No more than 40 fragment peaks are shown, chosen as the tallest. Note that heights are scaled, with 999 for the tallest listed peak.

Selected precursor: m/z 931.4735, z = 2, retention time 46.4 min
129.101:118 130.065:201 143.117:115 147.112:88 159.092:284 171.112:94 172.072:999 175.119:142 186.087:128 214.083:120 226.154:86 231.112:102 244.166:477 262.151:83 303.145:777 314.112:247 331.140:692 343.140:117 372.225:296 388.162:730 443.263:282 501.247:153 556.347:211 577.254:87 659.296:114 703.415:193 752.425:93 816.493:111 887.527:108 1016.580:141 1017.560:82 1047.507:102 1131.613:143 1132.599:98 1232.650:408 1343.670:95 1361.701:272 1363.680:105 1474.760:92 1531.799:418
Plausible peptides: {"[+57.0215]-SWGLETDEALFLAGAPK": "about even"}
Annotated peaks: 147.112 y1 | 244.166 y2 | 372.225 y4 | 443.263 y5 | 556.347 y6 | 703.415 y7 | 816.493 y8 | 887.527 y9 | 1016.580 y10 | 1131.613 y11 | 1232.650 y12 | 1361.701 y13 | 1531.799 y15 | 331.140 b2 | 388.162 b3 | 501.247 b4 | 129.101 y1-H2O | 226.154 y2-H2O | 1343.670 y13-H2O | 303.145 a2 | 143.117 GL-CO internal | 171.112 GL internal | 159.092 immonium W

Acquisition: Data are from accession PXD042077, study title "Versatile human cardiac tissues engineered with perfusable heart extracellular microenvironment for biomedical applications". Biological source: Sus scrofa domesticus. Porcine hearts decellularized and processed to ECM hydrogel; bottom-up proteomics digestion; LC-MS/MS on Q Exactive HF. Recorded for this sample: material: decellularized heart extracellular matrix hydrogel. Peptides were produced with trypsin as the protease. The instrument was Q Exactive HF, and the fragmentation method was HCD.